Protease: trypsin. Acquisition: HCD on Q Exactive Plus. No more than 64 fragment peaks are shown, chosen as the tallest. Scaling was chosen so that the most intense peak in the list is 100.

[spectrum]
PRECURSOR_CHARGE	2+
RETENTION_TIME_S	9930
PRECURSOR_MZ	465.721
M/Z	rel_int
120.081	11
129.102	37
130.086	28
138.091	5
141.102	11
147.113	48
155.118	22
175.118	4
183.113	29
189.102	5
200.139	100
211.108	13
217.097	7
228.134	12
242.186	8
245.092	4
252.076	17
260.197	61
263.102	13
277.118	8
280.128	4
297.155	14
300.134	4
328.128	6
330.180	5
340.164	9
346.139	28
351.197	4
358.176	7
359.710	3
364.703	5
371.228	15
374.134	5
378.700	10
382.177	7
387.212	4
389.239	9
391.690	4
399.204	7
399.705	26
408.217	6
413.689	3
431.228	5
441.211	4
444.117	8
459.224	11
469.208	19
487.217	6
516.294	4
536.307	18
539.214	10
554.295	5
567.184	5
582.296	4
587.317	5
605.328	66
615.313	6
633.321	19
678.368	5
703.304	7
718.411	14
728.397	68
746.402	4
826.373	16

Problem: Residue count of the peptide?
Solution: 7 residues.

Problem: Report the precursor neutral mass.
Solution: The value is 929.427 Da, the product of (m/z − 1.00728) and 2.

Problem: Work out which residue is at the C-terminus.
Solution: Lysine, written K.

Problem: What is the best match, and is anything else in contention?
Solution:
1) NLS[Phospho]FEIK, probability 0.99

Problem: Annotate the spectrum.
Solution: {"y1 +K": 147.113, "y2 +I": 260.197, "y3 +E": 389.239, "y4 +F": 536.307, "y5 +S[Phospho]": 703.304, "b2 +NL": 228.134, "y1-H2O": 129.102, "y1-NH3": 130.086, "y2-H2O": 242.186, "y3-H2O": 371.228, "y5-H3PO4": 605.328, "y6-H3PO4": 718.411, "y6-H3PO4++": 359.710, "b2-NH3": 211.108, "b3-H3PO4": 297.155, "a2": 200.139, "internal FE": 277.118, "internal S[Phospho]FE": 444.117, "imm F": 120.081}

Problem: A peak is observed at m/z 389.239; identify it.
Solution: m/z 389.239 = y3; the last 3 residues (EIK), charge 1+.

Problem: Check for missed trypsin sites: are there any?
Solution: No missed sites.